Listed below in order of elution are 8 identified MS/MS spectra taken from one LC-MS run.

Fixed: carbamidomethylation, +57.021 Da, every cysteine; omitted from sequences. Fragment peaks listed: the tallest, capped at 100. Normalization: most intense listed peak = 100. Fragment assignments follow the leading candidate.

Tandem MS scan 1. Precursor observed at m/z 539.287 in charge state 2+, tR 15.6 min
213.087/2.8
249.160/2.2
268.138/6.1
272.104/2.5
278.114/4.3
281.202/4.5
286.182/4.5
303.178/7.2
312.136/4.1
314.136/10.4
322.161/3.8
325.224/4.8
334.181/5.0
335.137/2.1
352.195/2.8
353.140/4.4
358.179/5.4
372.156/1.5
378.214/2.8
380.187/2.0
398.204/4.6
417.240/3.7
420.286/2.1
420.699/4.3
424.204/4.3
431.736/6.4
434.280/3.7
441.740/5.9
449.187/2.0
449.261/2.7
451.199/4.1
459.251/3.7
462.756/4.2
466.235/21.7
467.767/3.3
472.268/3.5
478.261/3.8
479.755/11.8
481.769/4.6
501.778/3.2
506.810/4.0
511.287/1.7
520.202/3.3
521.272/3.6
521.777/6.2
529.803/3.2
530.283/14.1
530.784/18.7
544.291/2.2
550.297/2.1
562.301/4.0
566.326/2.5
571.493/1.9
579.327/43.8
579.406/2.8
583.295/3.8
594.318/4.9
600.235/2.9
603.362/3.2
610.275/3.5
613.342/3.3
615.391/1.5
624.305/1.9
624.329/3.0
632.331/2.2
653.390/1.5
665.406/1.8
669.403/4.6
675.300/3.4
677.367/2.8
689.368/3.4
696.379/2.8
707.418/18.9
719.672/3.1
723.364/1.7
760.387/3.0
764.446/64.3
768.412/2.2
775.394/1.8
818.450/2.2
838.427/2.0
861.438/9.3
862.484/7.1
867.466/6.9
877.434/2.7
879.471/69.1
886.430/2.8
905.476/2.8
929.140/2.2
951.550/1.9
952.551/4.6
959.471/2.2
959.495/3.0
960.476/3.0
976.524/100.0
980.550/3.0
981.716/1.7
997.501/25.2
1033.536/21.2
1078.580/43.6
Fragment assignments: y2 +QR at 303.178; y4 +IY at 579.327; y5 +K at 707.418; y6 +G at 764.446; y7 +D at 879.471; y8 +P at 976.524; b3 +TPD at 314.136; b7 at 775.394; y4-NH3 at 562.301; y8-NH3 at 959.495; y8-H2O(2+) at 479.755; b8-NH3 at 886.430; precursor-H2O(2+) at 530.283; internal PD at 213.087; internal PDGK at 398.204; internal PDGKI at 511.287; precursor-H2O(2+) M+1 at 530.784
Proposed sequence: TPDGKIYQR (confidence 99%)
Elemental formula: C47H76N14O15 | Matched intensity: 50%

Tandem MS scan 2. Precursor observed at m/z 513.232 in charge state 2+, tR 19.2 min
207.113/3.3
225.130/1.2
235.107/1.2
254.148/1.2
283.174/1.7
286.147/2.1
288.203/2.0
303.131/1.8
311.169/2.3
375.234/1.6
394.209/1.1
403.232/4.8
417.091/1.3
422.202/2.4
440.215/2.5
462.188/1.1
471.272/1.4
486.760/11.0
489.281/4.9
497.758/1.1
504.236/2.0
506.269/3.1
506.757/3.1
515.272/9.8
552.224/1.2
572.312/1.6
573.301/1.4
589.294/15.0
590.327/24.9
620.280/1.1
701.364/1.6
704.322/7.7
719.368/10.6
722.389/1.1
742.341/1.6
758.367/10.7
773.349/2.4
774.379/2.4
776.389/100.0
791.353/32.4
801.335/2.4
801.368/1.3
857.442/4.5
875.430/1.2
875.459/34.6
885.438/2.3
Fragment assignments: y3 +VER at 403.232; y5 +GE at 589.294; y6 +D at 704.322; y7 +S at 791.353; b2 +SF at 235.107; y2-H2O at 286.147; y7-H2O at 773.349; a2 at 207.113
Proposed sequence: SFSDGEVER (confidence 99%)
Elemental formula: C42H64N12O18 | Matched intensity: 21%

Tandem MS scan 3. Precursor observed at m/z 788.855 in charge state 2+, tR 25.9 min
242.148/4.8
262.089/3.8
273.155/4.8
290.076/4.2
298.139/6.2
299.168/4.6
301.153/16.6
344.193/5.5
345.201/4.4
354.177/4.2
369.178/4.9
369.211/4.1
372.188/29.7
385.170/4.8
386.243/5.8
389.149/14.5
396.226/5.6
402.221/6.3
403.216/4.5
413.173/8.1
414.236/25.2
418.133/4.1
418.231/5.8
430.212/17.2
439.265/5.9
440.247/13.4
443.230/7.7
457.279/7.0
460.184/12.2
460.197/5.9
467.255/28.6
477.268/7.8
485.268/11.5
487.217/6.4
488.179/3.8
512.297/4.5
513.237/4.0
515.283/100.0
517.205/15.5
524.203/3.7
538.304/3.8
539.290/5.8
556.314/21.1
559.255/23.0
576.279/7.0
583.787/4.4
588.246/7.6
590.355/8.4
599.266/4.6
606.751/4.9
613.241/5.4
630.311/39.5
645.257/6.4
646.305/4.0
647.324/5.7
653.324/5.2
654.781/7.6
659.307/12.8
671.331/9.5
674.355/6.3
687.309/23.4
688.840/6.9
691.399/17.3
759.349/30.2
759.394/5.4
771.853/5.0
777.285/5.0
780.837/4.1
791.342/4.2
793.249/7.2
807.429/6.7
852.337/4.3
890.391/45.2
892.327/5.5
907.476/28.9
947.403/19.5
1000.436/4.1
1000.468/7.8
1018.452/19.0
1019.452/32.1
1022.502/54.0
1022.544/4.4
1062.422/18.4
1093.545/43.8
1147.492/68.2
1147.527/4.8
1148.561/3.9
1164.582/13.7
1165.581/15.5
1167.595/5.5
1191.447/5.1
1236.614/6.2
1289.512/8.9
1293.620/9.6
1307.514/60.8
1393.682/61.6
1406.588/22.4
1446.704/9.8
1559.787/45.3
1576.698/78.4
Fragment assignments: y4 at 418.231; y5 +P at 515.283; y6 +D at 630.311; y7 +E at 759.349; y8 +M at 890.391; y9 +Q at 1018.452; y10 +E at 1147.492; y11 +C at 1307.514; y12 +V at 1406.588; b4 at 430.212; b5 +E at 559.255; b6 +Q at 687.309; b8 +ME at 947.403; b9 +D at 1062.422; y9-H2O at 1000.436; y11-H2O at 1289.512; y11-H2O(2+) at 645.257; precursor at 1576.698; internal PAE at 298.139; internal PAEA at 369.178; internal VCE at 389.149; internal AVCE at 460.184; internal VCEQ at 517.205
Proposed sequence: VAVCEQMEDPAEAK (confidence 99%)
Elemental formula: C64H105N17O25S2 | Matched intensity: 44%
Probable second peptide in the scan: IATGAAADTDTLTASAK/2 at m/z 789.40, with b5 at 414.236; y5 at 477.268; b8 at 671.331; y7 at 691.399; y9 at 907.476; y10 at 1022.502; y12 at 1164.582; y15 at 1393.682

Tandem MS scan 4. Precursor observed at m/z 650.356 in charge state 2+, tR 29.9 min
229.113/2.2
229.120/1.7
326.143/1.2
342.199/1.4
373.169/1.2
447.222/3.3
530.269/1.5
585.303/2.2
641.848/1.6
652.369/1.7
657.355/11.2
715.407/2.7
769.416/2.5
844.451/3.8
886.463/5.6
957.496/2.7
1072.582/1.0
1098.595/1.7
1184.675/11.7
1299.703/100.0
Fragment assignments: y6 at 715.407; y7 +E at 844.451; y10 +RAI at 1184.675; b5 at 585.303; b7 +AL at 769.416; b3-NH3 at 326.143; precursor-NH3(2+) at 641.848; precursor at 1299.703
Proposed sequence: DRAIEALEQVR (confidence 90%)
Elemental formula: C54H94N18O19 | Matched intensity: 78%
Probable second peptide in the scan: IDLATQPIGQDK/2 at m/z 649.85, with b2 at 229.120; y4 at 447.222; y6 at 657.355; y8 at 886.463; y9 at 957.496

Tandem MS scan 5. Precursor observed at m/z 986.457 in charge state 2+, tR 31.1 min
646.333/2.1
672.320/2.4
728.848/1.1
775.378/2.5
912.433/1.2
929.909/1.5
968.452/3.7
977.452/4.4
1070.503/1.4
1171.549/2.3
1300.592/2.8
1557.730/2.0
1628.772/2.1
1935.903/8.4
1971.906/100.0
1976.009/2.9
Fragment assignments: y5 at 646.333; y6 +E at 775.378; y7 +H at 912.433; y9 +TG at 1070.503; y10 +T at 1171.549; y11 +E at 1300.592; y13(2+) +GV at 728.848; y14 +T at 1557.730; y15 +A at 1628.772; y17(2+) +DD at 929.909; b7 at 672.320; precursor-H2O(2+) at 977.452; precursor at 1971.906
Proposed sequence: IDDATGVETTGHEWDGIR (confidence 99%)
Elemental formula: C83H126N24O32 | Matched intensity: 89%

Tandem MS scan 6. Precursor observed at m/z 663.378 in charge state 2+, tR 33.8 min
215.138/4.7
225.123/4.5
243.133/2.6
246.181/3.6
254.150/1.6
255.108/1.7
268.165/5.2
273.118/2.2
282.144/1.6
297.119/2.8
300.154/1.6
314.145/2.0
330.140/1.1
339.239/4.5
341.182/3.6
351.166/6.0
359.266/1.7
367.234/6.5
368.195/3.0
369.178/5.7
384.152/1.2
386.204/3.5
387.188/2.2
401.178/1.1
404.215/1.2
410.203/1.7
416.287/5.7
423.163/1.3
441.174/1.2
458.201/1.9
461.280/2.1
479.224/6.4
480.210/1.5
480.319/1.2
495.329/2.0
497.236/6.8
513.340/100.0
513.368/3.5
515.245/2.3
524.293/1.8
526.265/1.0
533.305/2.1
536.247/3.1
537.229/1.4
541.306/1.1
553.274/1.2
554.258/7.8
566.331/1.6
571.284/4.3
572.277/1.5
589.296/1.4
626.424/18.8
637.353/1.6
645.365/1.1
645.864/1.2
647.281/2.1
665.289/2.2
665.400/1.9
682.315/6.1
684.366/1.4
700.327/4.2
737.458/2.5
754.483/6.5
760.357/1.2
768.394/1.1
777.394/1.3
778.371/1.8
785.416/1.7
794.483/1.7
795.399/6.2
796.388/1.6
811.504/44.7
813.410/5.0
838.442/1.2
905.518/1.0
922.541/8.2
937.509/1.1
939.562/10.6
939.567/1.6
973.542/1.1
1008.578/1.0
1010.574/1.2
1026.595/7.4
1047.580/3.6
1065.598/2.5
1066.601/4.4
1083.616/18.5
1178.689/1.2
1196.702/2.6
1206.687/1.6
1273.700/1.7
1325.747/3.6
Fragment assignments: y2 +VK at 246.181; y3 +L at 359.266; y4 +G at 416.287; y5 +P at 513.340; y6 +I at 626.424; y7 +Q at 754.483; y8 +G at 811.504; y9 +Q at 939.562; y10 +S at 1026.595; y11 +G at 1083.616; y12 +L at 1196.702; b2 +EL at 243.133; b3 +G at 300.154; b4 +S at 387.188; b5 +Q at 515.245; b7 +GQ at 700.327; b8 +I at 813.410; y7-NH3 at 737.458; y8-NH3 at 794.483; y9-NH3 at 922.541; y10-H2O at 1008.578; y11-H2O at 1065.598; y11-H2O(2+) at 533.305; y12-H2O at 1178.689; b2-H2O at 225.123; b3-H2O at 282.144; b4-H2O at 369.178; b5-H2O at 497.236; b6-H2O at 554.258; b7-H2O at 682.315; b8-H2O at 795.399; b8-NH3 at 796.388; a2 at 215.138; a8 at 785.416; precursor at 1325.747; internal GSQ-H2O at 255.108; internal IPG at 268.165; internal GSQ at 273.118; internal QGQ at 314.145; internal GSQG at 330.140; internal PGLV at 367.234; internal LGSQ at 386.204; internal SQGQ at 401.178
Proposed sequence: ELGSQGQIPGLVK (confidence 99%)
Elemental formula: C58H100N16O19 | Matched intensity: 77%

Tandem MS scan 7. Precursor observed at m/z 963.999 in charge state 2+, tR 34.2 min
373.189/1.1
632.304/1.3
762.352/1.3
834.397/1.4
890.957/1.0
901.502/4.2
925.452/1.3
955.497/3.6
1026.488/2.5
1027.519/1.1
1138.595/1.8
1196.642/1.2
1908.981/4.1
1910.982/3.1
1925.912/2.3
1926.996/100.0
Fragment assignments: y9 at 901.502; y12 +GHT at 1196.642; b9 at 925.452; b10 +T at 1026.488; b17(2+) at 834.397; b18(2+) +I at 890.957; precursor-NH3(2+) at 955.497; precursor at 1926.996
Proposed sequence: FVGENAIGHTPAGSELSIK (confidence 90%)
Elemental formula: C85H135N23O28 | Matched intensity: 88%

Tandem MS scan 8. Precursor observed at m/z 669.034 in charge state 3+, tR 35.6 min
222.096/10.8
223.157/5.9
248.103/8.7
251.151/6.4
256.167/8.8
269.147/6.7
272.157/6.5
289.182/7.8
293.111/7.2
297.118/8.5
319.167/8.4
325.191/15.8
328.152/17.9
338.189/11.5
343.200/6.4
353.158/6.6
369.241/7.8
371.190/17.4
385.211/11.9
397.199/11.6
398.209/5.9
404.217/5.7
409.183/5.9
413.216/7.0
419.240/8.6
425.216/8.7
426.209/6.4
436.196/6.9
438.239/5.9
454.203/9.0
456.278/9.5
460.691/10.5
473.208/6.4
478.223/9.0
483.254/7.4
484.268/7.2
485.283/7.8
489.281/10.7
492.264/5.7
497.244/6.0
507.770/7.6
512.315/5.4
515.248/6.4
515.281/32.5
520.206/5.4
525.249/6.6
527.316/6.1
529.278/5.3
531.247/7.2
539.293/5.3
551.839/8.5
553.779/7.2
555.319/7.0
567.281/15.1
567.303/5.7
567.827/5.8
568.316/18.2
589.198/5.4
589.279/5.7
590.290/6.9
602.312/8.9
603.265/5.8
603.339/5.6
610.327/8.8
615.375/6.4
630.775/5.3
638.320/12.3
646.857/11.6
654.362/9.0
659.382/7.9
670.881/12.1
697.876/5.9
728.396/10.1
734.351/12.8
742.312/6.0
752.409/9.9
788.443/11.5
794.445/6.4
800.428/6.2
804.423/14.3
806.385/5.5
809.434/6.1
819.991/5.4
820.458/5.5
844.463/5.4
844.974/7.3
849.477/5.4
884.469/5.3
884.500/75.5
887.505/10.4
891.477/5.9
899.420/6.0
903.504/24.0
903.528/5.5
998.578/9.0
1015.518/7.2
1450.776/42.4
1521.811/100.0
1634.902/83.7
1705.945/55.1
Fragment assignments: y3 +SGR at 319.167; y5 +AV at 489.281; y7 +GL at 659.382; y9 +PQ at 884.500; y11(2+) +HL at 567.827; y12(2+) +A at 603.339; y13(2+) +S at 646.857; y15 +GT at 1450.776; y16 +A at 1521.811; y17 +L at 1634.902; y18 +A at 1705.945; b4 at 371.190; b5 +L at 484.268; b6 +A at 555.319; b9 +GTS at 800.428; y16-H2O(2+) at 752.409; y17-NH3(2+) at 809.434; y18-H2O(2+) at 844.463; y18-NH3(2+) at 844.974; a3 at 272.157; a4 at 343.200; a6 at 527.316; internal HL-CO at 223.157; internal HL at 251.151; internal ALA at 256.167; internal AHLP at 419.240
Proposed sequence: AEVALAGTSAHLPQGLAVSGR (confidence 99%)
Elemental formula: C86H145N27O28 | Matched intensity: 45%

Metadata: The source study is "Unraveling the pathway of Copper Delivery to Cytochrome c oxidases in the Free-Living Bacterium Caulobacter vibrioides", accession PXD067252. The biological material was derived from Caulobacter vibrioides NA1000. The proteins underwent trypsin digestion. The spectra were recorded on timsTOF Pro.